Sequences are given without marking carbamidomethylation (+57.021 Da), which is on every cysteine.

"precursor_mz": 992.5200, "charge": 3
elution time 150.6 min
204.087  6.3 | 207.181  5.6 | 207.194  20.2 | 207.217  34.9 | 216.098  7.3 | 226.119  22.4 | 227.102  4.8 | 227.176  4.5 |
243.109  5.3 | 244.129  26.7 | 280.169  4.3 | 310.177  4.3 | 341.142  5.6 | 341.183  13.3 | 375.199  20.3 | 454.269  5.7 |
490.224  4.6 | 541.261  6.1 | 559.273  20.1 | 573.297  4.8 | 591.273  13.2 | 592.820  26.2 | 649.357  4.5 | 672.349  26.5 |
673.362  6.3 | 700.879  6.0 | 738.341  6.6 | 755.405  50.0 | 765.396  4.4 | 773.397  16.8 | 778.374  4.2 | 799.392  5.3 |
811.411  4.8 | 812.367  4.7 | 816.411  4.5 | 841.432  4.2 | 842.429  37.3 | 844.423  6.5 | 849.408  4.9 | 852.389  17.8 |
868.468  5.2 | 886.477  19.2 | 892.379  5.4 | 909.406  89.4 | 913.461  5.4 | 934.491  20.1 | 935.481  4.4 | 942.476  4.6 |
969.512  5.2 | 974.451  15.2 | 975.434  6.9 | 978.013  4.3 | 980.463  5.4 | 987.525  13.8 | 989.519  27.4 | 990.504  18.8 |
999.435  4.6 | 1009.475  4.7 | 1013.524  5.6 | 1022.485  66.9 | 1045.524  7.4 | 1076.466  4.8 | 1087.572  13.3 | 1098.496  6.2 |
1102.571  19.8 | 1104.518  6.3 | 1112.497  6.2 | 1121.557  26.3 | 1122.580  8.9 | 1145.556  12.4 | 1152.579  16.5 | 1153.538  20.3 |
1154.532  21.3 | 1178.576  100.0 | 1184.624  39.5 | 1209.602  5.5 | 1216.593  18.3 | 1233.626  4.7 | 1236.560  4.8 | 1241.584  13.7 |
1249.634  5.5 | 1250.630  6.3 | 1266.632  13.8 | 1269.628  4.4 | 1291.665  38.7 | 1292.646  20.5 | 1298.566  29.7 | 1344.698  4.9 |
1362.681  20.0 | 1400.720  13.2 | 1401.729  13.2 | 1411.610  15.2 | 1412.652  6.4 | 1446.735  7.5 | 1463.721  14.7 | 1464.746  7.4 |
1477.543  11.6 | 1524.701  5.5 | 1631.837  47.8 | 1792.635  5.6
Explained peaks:
- 375.199: y3
- 490.224: y4
- 591.273: y5
- 738.341: y6
- 852.389: y7
- 909.406: y8
- 1022.485: y9
- 1121.557: y10
- 1178.576: y11
- 1291.665: y12
- 1362.681: y13
- 1463.721: y14
- 1631.837: y16
- 816.411: y16(2+)
- 1045.524: y20(2+)
- 1152.579: y22(2+)
- 1266.632: y24(2+)
- 559.273: b5
- 672.349: b6
- 773.397: b7
- 886.477: b8
- 987.525: b9
- 1216.593: b11
- 1344.698: b12
- 892.379: y8-17
- 1104.518: y10-17
- 1446.735: y14-17
- 541.261: b5-18
- 755.405: b7-18
- 868.468: b8-18
- 969.512: b9-18
- 1184.624: b23-17(2+)
- 1292.646: b25-17(2+)
- 216.098: int. TN
- 244.129: int. DK
- 341.183: int. DKP
Likeliest peptide: TVDKDITLTNDKPATAIGVIGNFTDAER (99%)
Mods: none
Formula: C128H211N35O46
Calculated mass: 2974.5247 Da
Error: +4.5 ppm
Bond coverage: 20 of 27
From protein: Kinesin-1 heavy chain (KIF5B, P33176)
Measured neutral mass: 2974.538 Da
Order not shown by the fragments: T1-K4, N10-D11, P13-A14, A26-R28

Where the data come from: Species sampled: Homo sapiens. Experimental condition: strain: OVISE; material: cultured cells; genotype: ARID1A mutant with tet-inducible wild-type ARID1A; treatment: vehicle (DMSO); time: 96 h; medium: RPMI 1640 with 10% fetal calf serum. The experiment used HCD for fragmentation.